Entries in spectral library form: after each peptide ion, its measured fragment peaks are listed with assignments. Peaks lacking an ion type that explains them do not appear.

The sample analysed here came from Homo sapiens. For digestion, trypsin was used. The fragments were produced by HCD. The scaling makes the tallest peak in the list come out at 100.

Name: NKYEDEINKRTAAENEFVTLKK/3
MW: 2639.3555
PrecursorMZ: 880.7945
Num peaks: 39
129.102 100 y1-H2O
130.086 9 y1-NH3
147.113 16 y1
225.135 6 b2-H2O
226.119 44 b2-NH3
242.187 7 int. LK
243.146 25 b2
275.208 20 y2
388.198 6 b3-H2O
388.292 7 y3
389.182 6 b3-NH3
406.209 20 b3
489.341 9 y4
535.253 6 b4
650.278 8 b5
800.084 5 y20+++
842.779 13 y21+++
874.787 6 prec-H2O+++
874.989 6 y15++
875.118 37 prec-NH3+++
892.411 4 b7
931.531 5 y16++
932.029 8 y16++ isotope
953.448 10 b16++
996.051 17 y17++
1018.473 5 b17-NH3++
1026.987 9 b17++
1045.049 8 y18-NH3++
1053.565 22 y18++
1068.007 5 b18-NH3++
1076.516 10 b18++
1109.079 7 y19-H2O++
1118.086 45 y19++
1174.579 7 b20-H2O++
1178.633 4 y10
1183.591 11 b20++
1190.617 7 y20-H2O++
1191.112 13 y20-NH3++
1199.617 99 y20++
Reliability: 99%